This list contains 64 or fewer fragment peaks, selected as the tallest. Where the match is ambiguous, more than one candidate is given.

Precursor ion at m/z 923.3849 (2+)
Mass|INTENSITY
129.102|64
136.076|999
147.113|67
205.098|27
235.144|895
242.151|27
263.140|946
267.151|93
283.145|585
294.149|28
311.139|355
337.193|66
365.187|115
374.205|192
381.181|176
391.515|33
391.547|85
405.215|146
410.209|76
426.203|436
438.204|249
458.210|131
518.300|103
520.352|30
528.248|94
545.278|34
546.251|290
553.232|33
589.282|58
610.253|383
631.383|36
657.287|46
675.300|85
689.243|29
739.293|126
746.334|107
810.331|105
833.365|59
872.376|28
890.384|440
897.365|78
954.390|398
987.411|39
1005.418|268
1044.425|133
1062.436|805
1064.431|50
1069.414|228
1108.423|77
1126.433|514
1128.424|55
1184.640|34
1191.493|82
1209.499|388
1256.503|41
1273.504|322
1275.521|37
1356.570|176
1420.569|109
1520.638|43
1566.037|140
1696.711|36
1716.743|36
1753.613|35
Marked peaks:
Imm-Y 136.08
b2+ 263.14
a2+ 235.14
y12-CH4SO+ 1062.44
internal-YF-CO 283.15
y12+ 1126.43
y10-CH4SO+ 890.38
b3+ 426.20
y10+ 954.39
y13-CH4SO+ 1209.50
y6+ 610.25
internal-YF 311.14
y13+ 1273.50
y6-CH4SO+ 546.25
y11-CH4SO+ 1005.42
y4+ 438.20
y11+ 1069.41
y4-CH4SO+ 374.21
y3+ 381.18
y14-CH4SO+ 1356.57
internal-YFF 458.21
y7+ 739.29
y14+ 1420.57
y8-CH4SO+ 746.33
y8+ 810.33
y7-CH4SO+ 675.30
y9+ 897.37
y12-H2O+ 1108.42
internal-VYF 410.21
y1+ 147.11
y1-H2O+ 129.10
y9-CH4SO+ 833.37
y5+ 553.23
y2+ 294.15
internal-FG 205.10
Best match: YVYFFGN[+0.9840]GSAEGDGSM[+15.9949]K (near certain, 99%)
PTMs: deamidation on N7 and oxidation on M16 | Formula: C82H112N18O29S | Precursor mass error: -0.6 ppm | Matched intensity: 85% | Bond coverage: 15 of 16 | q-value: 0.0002 | From protein: Pyruvate, phosphate dikinase (ppdK, A0A0B7GVS2) | Position in protein: 6-22 | Neutral mass: 1844.755 Da

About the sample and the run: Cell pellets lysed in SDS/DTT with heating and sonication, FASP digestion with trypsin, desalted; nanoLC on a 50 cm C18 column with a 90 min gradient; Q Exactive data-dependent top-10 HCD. The sample: organism: Treponema phagedenis; material: cell pellet. The proteins were cleaved with trypsin. Data were collected on Q Exactive.